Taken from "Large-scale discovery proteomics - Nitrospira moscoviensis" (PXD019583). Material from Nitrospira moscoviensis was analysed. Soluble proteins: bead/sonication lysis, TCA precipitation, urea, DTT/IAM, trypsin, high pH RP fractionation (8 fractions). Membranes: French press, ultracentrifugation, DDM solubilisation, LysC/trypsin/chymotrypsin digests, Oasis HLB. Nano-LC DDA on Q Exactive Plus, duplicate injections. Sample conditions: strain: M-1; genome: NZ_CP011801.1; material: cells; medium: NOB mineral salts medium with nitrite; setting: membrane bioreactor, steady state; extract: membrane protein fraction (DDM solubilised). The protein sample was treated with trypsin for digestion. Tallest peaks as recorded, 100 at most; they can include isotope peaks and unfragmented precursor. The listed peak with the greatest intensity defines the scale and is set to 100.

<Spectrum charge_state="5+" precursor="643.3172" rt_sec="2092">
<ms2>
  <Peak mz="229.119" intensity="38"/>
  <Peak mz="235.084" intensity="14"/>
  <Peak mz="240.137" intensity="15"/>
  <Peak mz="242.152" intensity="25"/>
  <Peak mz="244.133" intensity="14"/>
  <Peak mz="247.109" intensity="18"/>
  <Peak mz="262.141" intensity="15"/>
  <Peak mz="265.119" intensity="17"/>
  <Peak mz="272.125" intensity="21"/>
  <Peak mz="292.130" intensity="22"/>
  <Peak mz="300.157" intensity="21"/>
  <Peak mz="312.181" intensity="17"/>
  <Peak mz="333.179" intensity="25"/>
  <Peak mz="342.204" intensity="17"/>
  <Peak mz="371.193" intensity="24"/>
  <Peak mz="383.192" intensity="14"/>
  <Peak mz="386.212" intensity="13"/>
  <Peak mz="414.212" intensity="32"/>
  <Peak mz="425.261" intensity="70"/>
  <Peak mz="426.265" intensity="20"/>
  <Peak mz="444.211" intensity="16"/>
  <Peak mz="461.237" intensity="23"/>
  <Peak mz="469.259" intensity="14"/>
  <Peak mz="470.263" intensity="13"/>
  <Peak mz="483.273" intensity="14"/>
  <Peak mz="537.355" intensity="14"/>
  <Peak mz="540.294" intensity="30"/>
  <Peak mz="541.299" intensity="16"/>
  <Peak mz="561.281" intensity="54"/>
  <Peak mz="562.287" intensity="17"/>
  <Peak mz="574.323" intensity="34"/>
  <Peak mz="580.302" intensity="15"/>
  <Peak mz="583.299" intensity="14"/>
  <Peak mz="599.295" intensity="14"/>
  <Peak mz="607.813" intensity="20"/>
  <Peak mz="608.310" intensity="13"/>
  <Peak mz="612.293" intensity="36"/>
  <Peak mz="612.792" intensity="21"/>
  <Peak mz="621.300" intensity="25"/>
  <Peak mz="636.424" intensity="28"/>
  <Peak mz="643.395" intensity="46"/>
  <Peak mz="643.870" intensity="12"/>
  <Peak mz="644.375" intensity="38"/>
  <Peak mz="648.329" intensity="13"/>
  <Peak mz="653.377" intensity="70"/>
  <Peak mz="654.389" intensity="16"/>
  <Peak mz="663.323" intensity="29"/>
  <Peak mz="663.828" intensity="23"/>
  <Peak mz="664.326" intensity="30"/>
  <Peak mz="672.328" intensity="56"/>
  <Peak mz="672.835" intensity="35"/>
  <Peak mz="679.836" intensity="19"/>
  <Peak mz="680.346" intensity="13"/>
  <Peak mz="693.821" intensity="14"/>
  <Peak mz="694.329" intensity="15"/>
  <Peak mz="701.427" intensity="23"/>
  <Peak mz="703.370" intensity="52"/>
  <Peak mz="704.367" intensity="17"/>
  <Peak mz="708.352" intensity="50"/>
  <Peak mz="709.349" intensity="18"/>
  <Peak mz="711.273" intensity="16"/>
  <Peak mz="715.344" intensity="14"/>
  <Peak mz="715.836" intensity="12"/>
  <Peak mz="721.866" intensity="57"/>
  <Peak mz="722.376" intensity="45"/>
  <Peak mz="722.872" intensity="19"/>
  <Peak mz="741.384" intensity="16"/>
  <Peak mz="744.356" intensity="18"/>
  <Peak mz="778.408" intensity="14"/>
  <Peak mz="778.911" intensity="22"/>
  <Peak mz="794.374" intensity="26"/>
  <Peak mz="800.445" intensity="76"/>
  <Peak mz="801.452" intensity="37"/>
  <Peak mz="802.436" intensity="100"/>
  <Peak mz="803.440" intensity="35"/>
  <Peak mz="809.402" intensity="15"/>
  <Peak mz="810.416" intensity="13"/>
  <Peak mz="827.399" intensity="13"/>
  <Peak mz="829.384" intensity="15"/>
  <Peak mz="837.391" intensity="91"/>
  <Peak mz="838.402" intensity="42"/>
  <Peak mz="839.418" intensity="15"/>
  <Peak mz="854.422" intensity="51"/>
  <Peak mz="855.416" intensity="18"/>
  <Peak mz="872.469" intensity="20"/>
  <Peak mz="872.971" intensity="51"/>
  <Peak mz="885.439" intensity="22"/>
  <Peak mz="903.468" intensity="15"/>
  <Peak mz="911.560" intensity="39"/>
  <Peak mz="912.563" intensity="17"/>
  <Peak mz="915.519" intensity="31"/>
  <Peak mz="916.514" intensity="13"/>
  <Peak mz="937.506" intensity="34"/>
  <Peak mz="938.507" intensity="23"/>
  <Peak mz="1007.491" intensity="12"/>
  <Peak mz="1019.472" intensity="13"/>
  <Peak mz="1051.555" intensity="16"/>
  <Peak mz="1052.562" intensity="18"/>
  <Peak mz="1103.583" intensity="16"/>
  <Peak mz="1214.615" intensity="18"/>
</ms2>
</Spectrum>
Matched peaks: 312.181 = y2+, 425.261 = y3+, 540.294 = y4+, 653.377 = y5+, 800.445 = y6+, 937.506 = y7+, 469.259 = y7++, 1051.555 = y8+, 1214.615 = y9+, 607.813 = y9++, 672.328 = y10++, 721.866 = y11++, 778.408 = y12++, 414.212 = b4+, 561.281 = b5+, 708.352 = b6+, 837.391 = b7+, 612.293 = b10++, 693.821 = b11++, 829.384 = b14++, 599.295 = y9-NH3++, 663.323 = y10-H2O++, 809.402 = a7+, 272.125 = int. AEA, 342.204 = int. LVE, 426.265 = y3+ iso1, 541.299 = y4+ iso1, 562.287 = b5+ iso1, 608.310 = y9++ iso1, 612.792 = b10++ iso1, 663.828 = y10-H2O++ iso1, 664.326 = y10-H2O++ iso2, 672.835 = y10++ iso1, 709.349 = b6+ iso1, 778.911 = y12++ iso1, 801.452 = y6+ iso1, 838.402 = b7+ iso1, 938.507 = y7+ iso1, 1052.562 = y8+ iso1
Top candidate: RGEAFFEKEEYAEALVEYNHFLDLHR - secure
Mods: none | Chemical formula: C147H210N38O44 | Precursor mass error: +4.1 ppm | Share of listed intensity explained: 46% | From protein: Outer membrane lipoprotein BamD-like domain-containing protein (NITMOv2_0710, A0A0K2G847) | Taxon: Nitrospira moscoviensis | Neutral mass: 3211.550 Da